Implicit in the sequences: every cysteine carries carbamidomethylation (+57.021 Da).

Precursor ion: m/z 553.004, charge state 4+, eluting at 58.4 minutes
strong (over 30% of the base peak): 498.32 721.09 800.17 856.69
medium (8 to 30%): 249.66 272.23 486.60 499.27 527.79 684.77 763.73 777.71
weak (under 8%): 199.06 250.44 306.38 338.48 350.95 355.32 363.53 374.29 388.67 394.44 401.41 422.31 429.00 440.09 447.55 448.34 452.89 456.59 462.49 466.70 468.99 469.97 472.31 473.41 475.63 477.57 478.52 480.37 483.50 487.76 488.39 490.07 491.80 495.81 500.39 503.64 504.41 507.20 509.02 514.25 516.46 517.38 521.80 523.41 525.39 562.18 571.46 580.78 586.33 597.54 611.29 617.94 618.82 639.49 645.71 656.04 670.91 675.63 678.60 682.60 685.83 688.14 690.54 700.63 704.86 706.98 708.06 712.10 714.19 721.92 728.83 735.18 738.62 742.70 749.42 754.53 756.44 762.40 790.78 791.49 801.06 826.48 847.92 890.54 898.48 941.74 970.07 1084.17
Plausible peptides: {"SAGWNIPIGLLYCDLPEPR and a potassium ion in place of a proton (+37.956 Da), position not fixed by the fragments": "90%"}
Protein match: Serotransferrin (TF, P02787) | Species: Homo sapiens | Observed mass: 2207.987 Da
Identified fragments:
- y_4++, 249.66
- y_2, 272.23
- y_4, 498.32
- y_4 13C, 499.27
- b_14++, 800.17
- b_15++, 856.69

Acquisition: The origin of the sample is Homo sapiens. Cleaved with trypsin. Acquisition details: instrument LTQ Orbitrap, fragmentation CID. The fragment scans are low resolution (about ±0.5 m/z).